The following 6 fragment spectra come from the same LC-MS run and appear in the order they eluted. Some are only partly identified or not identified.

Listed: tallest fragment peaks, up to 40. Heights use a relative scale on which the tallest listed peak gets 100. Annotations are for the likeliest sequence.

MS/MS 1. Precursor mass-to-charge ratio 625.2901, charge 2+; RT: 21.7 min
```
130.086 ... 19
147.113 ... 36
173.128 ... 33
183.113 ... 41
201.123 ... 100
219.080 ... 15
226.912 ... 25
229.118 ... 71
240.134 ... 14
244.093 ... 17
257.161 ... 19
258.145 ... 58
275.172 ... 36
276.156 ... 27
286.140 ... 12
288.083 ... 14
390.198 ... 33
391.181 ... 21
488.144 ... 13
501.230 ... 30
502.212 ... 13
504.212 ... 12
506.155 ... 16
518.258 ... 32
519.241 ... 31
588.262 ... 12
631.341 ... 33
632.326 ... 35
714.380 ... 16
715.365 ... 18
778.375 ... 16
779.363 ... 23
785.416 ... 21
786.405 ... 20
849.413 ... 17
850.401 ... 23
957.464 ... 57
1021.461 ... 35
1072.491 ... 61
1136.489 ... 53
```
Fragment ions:
147.113	y1
275.172	y2
390.198	y3
518.258	y4
631.341	y5
778.375	y6
849.413	y7
1021.461	y9
1136.489	y10
229.118	b2
286.140	b3
130.086	y1-NH3
257.161	y2-H2O
501.230	y4-NH3
714.380	y6-CH4SO
785.416	y7-CH4SO
957.464	y9-CH4SO
1072.491	y10-CH4SO
201.123	a2
258.145	a3
219.080	AM[Oxidation] internal
244.093	QD internal
288.083	DGN[Deamidated] internal
504.212	M[Oxidation]IQD internal
Likeliest peptide: IDGN[Deamidated]AM[Oxidation]IQDQK
How sure: possible, 55%
Could also be: IDGNAM[Oxidation]IQ[Deamidated]DQK (unlikely, 35%); IDGNAM[Oxidation]IQDQ[Deamidated]K (unlikely, 5%)
Protein match: Sodium/calcium exchanger regulatory protein 1 (C4N147)

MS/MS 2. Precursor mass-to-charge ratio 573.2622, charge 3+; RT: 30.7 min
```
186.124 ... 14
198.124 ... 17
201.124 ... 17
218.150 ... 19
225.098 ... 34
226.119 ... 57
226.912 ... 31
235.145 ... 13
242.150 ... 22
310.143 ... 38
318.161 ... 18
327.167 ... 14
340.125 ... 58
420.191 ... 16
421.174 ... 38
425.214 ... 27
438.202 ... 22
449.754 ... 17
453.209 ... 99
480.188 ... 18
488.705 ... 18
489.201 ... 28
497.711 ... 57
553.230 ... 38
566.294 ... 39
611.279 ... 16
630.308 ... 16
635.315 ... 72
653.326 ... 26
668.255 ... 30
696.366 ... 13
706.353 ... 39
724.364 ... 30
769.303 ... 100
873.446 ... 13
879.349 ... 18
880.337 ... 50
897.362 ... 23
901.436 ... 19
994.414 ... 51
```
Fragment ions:
310.143	y2
438.202	y3
553.230	y4
668.255	y5
769.303	y6
897.362	y7
994.414	y8
497.711	y8²⁺
225.098	b2
340.125	b3
453.209	b4
566.294	b5
653.326	b6
327.167	b6²⁺
724.364	b7
420.191	y3-H2O
421.174	y3-NH3
879.349	y7-H2O
880.337	y7-NH3
488.705	y8-H2O²⁺
489.201	y8-NH3²⁺
635.315	b6-H2O
318.161	b6-H2O²⁺
706.353	b7-H2O
425.214	a4
696.366	a7
198.124	PQ-CO internal
201.124	LS internal
226.119	PQ internal
Likeliest peptide: HSDILSAPQTDDQM[Dioxidation]K
How sure: probable, 90%
Bond coverage: 12 of 14
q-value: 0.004
Protein match: Syntaxin (O46345)

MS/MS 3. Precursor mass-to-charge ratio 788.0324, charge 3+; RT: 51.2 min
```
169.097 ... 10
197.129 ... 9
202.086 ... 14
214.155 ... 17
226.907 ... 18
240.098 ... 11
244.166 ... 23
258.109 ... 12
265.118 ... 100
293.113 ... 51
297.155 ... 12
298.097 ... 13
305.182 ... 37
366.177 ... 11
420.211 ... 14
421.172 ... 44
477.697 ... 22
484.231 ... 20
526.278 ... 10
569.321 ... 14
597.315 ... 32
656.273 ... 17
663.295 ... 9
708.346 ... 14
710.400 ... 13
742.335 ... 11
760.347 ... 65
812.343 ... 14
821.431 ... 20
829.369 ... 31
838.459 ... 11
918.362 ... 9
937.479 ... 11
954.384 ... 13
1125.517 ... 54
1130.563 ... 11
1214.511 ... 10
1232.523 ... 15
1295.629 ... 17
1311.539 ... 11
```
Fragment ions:
244.166	y2
526.278	y9²⁺
298.097	b2
954.384	b8
477.697	b8²⁺
1311.539	b11
656.273	b11²⁺
Likeliest peptide: C[Carbamidomethyl]HGERQADIEN[Deamidated]LGPVN[Deamidated]YYPK
How sure: possible, 60%
Could also be: C[Carbamidomethyl]HGERQADIEN[Deamidated]LGPVNYYPK as its M+1 isotope (unlikely, 10%)

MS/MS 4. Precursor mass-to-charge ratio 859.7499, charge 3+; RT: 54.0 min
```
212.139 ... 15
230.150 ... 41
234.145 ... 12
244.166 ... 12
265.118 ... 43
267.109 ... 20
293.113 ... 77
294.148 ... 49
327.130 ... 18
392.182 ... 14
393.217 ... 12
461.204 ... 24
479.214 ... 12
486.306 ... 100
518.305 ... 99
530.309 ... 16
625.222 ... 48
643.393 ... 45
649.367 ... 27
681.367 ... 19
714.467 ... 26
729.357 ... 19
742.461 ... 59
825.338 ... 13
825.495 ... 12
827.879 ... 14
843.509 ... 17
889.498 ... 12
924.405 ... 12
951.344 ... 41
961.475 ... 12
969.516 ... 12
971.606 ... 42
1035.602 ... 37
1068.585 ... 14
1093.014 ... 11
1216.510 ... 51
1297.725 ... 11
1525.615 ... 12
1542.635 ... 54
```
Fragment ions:
294.148	y2
393.217	y3
1035.602	y8
518.305	y8²⁺
681.367	y11²⁺
293.113	b2
392.182	b3
479.214	b4
729.357	b6
1216.510	b10
1542.635	b13
1093.014	b18²⁺
230.150	y2-CH4SO
971.606	y8-CH4SO
486.306	y8-CH4SO²⁺
1297.725	y11-CH4SO
649.367	y11-CH4SO²⁺
461.204	b4-H2O
1525.615	b13-NH3
265.118	a2
267.109	HE internal
327.130	DPN internal
530.309	PRYI internal
643.393	PRYIL internal
742.461	PRYILV internal
Likeliest peptide: YQ[Deamidated]VSIHENEDPNDPRYILVM[Oxidation]K
How sure: probable, 90%
Bond coverage: 8 of 20
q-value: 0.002
Protein match: Sodium/potassium-transporting ATPase subunit alpha (A4LAB2)

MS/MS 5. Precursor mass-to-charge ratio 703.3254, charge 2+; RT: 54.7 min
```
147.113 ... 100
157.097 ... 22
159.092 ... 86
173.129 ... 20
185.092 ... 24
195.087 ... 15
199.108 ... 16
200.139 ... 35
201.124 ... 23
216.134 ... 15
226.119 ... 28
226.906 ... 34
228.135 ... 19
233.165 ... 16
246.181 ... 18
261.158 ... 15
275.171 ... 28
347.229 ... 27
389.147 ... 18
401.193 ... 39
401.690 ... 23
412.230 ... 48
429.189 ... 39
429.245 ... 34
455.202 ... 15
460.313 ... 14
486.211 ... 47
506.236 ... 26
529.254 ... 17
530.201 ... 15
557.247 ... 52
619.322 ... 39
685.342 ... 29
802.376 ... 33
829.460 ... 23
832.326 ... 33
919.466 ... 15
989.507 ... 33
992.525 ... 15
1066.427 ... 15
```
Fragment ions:
147.113	y1
246.181	y2
347.229	y3
460.313	y4
989.507	y8
389.147	a3
530.201	DNYH internal
159.092	imm W
Likeliest peptide: DN[Deamidated]WDNYHITVK
How sure: probable, 95%
Bond coverage: 5 of 10
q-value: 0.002
Protein match: Na+/K+ ATPase beta subunit (A4LAB0)

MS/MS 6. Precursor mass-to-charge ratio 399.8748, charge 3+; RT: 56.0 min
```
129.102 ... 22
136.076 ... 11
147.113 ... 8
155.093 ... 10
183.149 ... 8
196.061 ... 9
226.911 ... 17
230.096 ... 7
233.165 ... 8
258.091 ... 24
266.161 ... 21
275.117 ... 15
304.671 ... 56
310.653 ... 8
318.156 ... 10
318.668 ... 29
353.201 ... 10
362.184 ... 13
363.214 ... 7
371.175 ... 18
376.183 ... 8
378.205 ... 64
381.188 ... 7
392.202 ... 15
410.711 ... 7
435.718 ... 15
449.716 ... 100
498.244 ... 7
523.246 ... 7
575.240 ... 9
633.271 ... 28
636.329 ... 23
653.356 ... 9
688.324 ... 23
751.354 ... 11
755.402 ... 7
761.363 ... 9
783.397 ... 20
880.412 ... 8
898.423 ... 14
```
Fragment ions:
266.161	b2
363.214	b3
523.246	b4
636.329	b5
318.668	b5²⁺
783.397	b6
392.202	b6²⁺
898.423	b7
449.716	b7²⁺
498.244	b8²⁺
880.412	b7-H2O
755.402	a6
371.175	PC[Carbamidomethyl]L internal
633.271	PC[Carbamidomethyl]LFD internal
Likeliest peptide: HKPC[Carbamidomethyl]LFDPLA
How sure: confident, 99%
Bond coverage: 7 of 9
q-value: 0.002
Protein match: Na+/K+ ATPase beta subunit (A4LAB0)

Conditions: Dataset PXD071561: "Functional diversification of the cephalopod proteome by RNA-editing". Sample from Doryteuthis pealeii. Multi-protease digestion; acetyl-lysine, ADP-ribosylation remnant (snake venom phosphodiesterase) and ubiquitin remnant enrichments with matching abundance runs; LC-MS/MS on an Orbitrap Exploris 480. The sample was digested using trypsin. Acquisition details: instrument Orbitrap Exploris 480, fragmentation HCD.